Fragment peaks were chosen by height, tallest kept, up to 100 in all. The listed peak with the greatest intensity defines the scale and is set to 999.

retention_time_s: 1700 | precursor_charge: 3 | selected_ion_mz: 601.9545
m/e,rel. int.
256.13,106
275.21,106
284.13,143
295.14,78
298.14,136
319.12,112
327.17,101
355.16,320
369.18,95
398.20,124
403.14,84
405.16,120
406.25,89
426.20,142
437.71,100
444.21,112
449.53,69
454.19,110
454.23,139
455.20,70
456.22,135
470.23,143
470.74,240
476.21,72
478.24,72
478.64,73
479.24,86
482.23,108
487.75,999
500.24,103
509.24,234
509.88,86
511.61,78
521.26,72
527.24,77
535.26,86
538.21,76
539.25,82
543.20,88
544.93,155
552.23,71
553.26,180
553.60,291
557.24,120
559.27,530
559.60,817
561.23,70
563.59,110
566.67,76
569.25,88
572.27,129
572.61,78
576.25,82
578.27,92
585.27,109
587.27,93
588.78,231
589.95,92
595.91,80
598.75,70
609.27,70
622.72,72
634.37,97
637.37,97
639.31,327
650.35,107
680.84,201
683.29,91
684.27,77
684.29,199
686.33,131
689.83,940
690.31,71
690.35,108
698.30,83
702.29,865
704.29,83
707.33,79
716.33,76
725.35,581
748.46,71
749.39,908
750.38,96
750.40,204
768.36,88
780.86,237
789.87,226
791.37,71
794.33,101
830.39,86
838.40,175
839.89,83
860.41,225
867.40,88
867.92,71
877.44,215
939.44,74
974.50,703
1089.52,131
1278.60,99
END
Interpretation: AGPEATTSDPQDLDMKK
Assignment confidence: 99%
Theoretical neutral mass: 1802.8356 Da
Intensity explained: 57%
Bonds covered: 14 of 16
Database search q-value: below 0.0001
From protein: Paralemmin-1 (PALM, O75781)
Observed mass: 1802.842 Da
Specificity: one end was not made by the enzyme
Annotation:
275.21,y2
406.25,y3
634.37,y5
749.39,y6
877.44,y7
974.50,y8
487.75,y8^2
1089.52,y9
588.78,y10^2
639.31,y11^2
689.83,y12^2
725.35,y13^2
789.87,y14^2
838.40,y15^2
559.27,y15^3
578.27,y16^3
355.16,b4
426.20,b5
527.24,b6
860.41,y7-17
479.24,y8-17^2
680.84,y12-18^2
716.33,y13-18^2
780.86,y14-18^2
509.24,b6-18
327.17,a4
398.20,a5
284.13,int GPE
298.14,int PEA
405.16,int TTSD
454.23,int PQDL
500.24,int PEATT
587.27,int PEATTS
559.60,y15^3 M+1

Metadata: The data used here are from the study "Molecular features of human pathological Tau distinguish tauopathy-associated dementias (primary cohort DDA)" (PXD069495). The sample derives from Homo sapiens. Conditions of this sample: material: cerebral cortex; clinical group: chronic traumatic encephalopathy; extract: sarkosyl-insoluble fraction. Cleavage enzyme: trypsin. Instrument = timsTOF Pro.